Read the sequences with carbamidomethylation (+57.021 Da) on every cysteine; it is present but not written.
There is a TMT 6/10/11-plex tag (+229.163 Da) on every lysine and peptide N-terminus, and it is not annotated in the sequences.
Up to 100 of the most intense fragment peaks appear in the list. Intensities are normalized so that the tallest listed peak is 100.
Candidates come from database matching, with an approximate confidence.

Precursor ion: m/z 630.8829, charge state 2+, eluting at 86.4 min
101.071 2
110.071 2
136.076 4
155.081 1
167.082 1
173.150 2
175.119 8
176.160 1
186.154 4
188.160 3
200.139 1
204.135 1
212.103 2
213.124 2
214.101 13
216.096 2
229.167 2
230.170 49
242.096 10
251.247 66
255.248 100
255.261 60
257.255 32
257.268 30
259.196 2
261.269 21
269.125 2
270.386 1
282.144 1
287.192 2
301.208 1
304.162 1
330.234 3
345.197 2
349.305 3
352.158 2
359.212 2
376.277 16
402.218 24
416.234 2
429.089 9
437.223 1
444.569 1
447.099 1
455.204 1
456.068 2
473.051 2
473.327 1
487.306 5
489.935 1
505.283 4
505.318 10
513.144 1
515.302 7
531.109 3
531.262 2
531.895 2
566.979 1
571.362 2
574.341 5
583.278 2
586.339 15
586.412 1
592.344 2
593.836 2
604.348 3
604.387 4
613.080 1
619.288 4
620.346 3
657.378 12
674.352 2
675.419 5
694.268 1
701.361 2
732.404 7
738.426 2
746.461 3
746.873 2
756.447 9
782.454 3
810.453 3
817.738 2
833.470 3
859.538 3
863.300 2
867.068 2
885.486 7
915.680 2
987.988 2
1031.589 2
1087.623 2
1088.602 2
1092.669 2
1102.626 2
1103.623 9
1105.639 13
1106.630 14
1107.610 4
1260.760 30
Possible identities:
#1 GDLAAVEK (99%)
Modifications: only the fixed ones; Molecular formula: C50[13C]8H99N11[15N]2O17; Backbone bonds with an ion: 7 of 7; Source protein: Lipoyl synthase, mitochondrial (LIAS, A0A3Q2CKL4); Observed mass: 1259.751 Da; Residues whose order the peaks leave open: none
Ion assignments:
- y1, 376.277
- y2, 505.318
- y3, 604.387
- y4, 675.419
- y5, 746.461
- y6, 859.538
- b1, 287.192
- b2, 402.218
- b3, 515.302
- b4, 586.339
- b5, 657.378
- b6, 756.447
- b7, 885.486
- a1, 259.196
- a3, 487.306
- p, 1260.760
- intact tag, 230.170
Probably co-isolated: STSVQLLER [z=2] - y1 175.119, y2 304.162, b3 505.283, b4 604.348, b5 732.404, b8 1087.623

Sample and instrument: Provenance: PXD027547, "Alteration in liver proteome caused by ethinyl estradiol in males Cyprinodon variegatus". Sample organism: Cyprinodon variegatus. Sample details: run type: fraction series; material: liver; sex: male; TMT mix: 5 ethinyl estradiol 100 ng/L pools and 5 solvent control (DMSO) pools; time: 7 days exposure. The protein sample was treated with trypsin for digestion. Acquired on LTQ Orbitrap Elite.